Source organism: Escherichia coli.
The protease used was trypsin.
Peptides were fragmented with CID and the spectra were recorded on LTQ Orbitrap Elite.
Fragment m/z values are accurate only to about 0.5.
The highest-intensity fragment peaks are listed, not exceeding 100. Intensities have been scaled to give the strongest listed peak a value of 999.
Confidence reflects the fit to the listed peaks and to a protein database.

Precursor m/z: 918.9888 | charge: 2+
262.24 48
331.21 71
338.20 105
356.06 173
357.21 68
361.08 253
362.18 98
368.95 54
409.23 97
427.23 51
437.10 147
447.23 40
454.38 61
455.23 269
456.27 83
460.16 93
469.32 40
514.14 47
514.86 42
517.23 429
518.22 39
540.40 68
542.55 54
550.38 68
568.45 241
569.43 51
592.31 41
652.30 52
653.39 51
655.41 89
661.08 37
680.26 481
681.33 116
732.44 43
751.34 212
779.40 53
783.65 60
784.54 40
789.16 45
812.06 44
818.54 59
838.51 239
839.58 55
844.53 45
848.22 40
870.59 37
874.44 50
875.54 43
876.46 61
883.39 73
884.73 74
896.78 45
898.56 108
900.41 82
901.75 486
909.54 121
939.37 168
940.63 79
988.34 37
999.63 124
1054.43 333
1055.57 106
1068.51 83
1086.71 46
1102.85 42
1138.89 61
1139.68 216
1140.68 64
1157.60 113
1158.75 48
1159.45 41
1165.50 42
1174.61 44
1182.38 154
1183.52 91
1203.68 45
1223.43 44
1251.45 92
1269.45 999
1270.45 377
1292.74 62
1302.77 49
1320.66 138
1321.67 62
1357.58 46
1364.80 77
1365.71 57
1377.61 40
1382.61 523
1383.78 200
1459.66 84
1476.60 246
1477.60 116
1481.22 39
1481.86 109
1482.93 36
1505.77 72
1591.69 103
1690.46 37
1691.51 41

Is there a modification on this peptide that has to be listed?
Negative.

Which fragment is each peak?
y12 = 1269.45, y13 = 1382.61, y6 = 680.26, y5 = 517.23, y12 iso1 = 1270.45, y10 = 1054.43, b4 = 455.23, y3 = 361.08, b14 = 1476.60, b5 = 568.45, y8 = 838.51, b11-H2O = 1139.68, y7 = 751.34, y13 iso1 = 1383.78, b3 = 356.06, y9 = 939.37, y11 = 1182.38, b4-H2O = 437.10, b12 = 1320.66, b9 = 999.63, b14 iso1 = 1477.60, y6 iso1 = 681.33, b11 = 1157.60, y14 = 1481.86, b8 = 898.56, y10 iso1 = 1055.57, b3-H2O = 338.20, b15 = 1591.69, y4 = 460.16, y12-H2O = 1251.45, y11 iso1 = 1183.52, b6 = 655.41, b14-NH3 = 1459.66, b4 iso1 = 456.27, b10-H2O = 1068.51, a5 = 540.40, b5-H2O = 550.38, b11-H2O iso1 = 1140.68, b12 iso1 = 1321.67, y8 iso1 = 839.58, b5 iso1 = 569.43, a4 = 427.23, b11 iso1 = 1158.75, y11-NH3 = 1165.50, b13 = 1377.61, y5 iso1 = 518.22, y14 iso1 = 1482.93

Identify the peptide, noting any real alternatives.
EILVISQDTSAYGVDVK
Est. probability: 99%

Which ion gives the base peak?
m/z 1269.45, ion y12, the last 12 residues (SQDTSAYGVDVK), charge 1+.

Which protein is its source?
Ribosomal protein uS12 methylthiotransferase RimO (rimO, P0AEI5), residues 188 to 204.

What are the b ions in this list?
b3, b4, b5, b6, b8, b9, b11, b12, b13, b14 and b15.